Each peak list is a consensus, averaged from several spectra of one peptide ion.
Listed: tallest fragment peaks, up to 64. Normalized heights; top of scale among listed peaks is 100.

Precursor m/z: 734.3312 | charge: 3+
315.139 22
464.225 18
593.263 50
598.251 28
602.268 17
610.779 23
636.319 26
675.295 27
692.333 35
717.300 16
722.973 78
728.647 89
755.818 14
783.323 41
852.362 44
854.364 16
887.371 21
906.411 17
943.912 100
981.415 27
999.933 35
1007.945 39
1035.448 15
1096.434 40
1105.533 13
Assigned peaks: {"b2": 315.139, "y3": 464.225, "y4": 593.263, "y9^2": 598.251, "b11-17^2": 602.268, "b11^2": 610.779, "b5": 636.319, "b12^2": 675.295, "y5": 692.333, "p-17^3": 728.647, "y13^2": 783.323, "y6": 852.362, "y15^2": 887.371, "y16^2": 943.912, "y7": 981.415, "y17^2": 1007.945, "y8": 1096.434, "b10": 1105.533}
Best candidate: WQLAHPDGTVDEC[Carbamidomethyl]VEWMK - 0.99
Modified residues: carbamidomethylation on C13
Molecular formula: C97H141N25O30S2
Stretches of unproven order: A4-H5, P6-T9, W16-K18

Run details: Derived from Zea mays. These are CID spectra.